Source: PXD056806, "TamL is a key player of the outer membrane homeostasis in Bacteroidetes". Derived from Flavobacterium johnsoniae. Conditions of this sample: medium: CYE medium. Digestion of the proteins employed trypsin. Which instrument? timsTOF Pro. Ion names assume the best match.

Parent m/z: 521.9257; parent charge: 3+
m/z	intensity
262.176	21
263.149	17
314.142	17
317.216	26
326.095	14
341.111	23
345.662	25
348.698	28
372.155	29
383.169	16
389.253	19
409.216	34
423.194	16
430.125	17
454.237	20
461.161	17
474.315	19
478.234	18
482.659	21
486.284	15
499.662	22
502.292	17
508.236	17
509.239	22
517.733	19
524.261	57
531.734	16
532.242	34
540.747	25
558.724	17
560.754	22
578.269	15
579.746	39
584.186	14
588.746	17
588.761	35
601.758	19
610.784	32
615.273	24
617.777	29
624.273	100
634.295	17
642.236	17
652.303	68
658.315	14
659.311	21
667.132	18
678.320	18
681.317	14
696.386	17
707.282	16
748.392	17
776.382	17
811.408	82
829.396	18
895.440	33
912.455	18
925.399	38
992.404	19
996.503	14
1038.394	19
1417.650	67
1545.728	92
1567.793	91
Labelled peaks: y3 317.216, y5 502.292, y7 696.386, y7^2+ 348.698, y8 811.408, y9 912.455, b6 652.303, b9 925.399, b10^2+ 531.734, b11^2+ 588.761, b12^2+ 624.273, b14 1417.650, y9-17 895.440, y11-17^2+ 560.754, b4-18 409.216, b6-18 634.295, b11-18^2+ 579.746, b12-18^2+ 615.273
Proposed sequence: QVAQNE(-h2o)TDGHNALGK
Confidence: low, 45%